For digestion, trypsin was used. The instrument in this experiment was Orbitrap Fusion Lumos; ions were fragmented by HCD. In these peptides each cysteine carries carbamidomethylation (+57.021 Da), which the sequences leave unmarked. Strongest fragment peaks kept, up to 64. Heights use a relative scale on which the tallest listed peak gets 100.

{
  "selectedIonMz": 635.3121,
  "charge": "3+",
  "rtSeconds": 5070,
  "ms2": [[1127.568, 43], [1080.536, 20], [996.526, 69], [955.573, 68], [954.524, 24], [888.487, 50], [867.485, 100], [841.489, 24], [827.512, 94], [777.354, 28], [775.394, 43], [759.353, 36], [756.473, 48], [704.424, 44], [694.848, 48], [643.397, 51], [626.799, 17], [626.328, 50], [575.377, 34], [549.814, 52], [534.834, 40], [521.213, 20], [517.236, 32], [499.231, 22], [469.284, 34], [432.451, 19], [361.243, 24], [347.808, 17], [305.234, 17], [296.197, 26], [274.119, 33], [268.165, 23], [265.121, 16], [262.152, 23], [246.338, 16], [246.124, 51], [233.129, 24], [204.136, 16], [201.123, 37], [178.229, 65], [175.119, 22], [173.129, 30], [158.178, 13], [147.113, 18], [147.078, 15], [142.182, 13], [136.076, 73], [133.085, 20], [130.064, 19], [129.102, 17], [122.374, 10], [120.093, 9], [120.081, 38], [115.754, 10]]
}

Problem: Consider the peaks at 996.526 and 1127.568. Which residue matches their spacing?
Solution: Taking the difference yields 131.042, in agreement with methionine (M), residue mass 131.040.

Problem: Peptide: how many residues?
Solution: Its length is 16 residues.

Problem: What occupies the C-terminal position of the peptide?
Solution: Lysine (K).

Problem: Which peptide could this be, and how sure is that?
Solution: {"SWTAAPYMEYETLTLK": "99%"}

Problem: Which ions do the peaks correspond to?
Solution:
y1-H2O	129.10
immonium Y	136.08
y1	147.11
a2	246.12
b2	274.12
y3	361.24
b5-H2O	499.23
b5	517.24
y5	575.38
y6	704.42
b7-H2O	759.35
b7	777.35
y7	867.49
y8	996.53
y9	1127.57

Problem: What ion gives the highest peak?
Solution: m/z 867.485 = y7; the last 7 residues (YETLTLK), charge 1+.

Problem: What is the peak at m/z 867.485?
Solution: Identity of m/z 867.485: y7 - the last 7 residues (YETLTLK), charge 1+.

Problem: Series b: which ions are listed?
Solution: b2, b5 and b7.